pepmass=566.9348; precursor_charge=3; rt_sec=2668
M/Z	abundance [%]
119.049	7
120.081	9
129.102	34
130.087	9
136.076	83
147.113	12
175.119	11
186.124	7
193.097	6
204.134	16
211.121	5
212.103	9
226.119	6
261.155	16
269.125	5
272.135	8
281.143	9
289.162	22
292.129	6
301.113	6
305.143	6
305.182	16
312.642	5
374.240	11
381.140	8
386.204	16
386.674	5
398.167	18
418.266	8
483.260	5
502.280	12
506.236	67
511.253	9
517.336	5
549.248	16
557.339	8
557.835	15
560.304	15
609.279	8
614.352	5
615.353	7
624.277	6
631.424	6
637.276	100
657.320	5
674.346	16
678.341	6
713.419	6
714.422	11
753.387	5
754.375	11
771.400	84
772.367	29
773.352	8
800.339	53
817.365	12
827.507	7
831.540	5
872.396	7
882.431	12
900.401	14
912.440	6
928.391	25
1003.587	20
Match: ARYDMYQPNGEINK
P(correct): 99%
Modified residues: none | Calculated monoisotopic mass: 1697.7832 Da | Precursor mass error: -0.3 ppm | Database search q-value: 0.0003 | Protein match: OprO/OprP family protein (PBR_2217, D8DWY9) | Location: 312-325 | Protein's organism: Segatella baroniae
Annotated peaks: 129.102 = y1-H2O, 130.087 = y1-NH3, 136.076 = imm. Y, 147.113 = y1, 211.121 = b2-NH3, 212.103 = int(PN), 226.119 = int(QP), 261.155 = y2, 269.125 = int(PNG), 292.129 = int(YQ), 301.113 = int(NGE), 374.240 = y3, 386.204 = y7++, 398.167 = int(PNGE), 506.236 = b4, 511.253 = int(PNGEI), 560.304 = y5, 609.279 = a5, 637.276 = b5, 657.320 = y6-NH3, 674.346 = y6, 753.387 = y7-H2O, 754.375 = y7-NH3, 771.400 = y7, 800.339 = b6, 882.431 = y8-NH3, 900.401 = a7, 928.391 = b7
Likely interfering peptide: KGDTVIVLTGK [z=2] - 186.124 = b2, 204.134 = y2, 305.182 = y3, 418.266 = y4, 517.336 = y5, 614.352 = b6, 713.419 = b7

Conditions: The sample under study is from Segatella baroniae B14. The proteins were cleaved with trypsin. The instrument was Q Exactive HF, and the fragmentation method was HCD.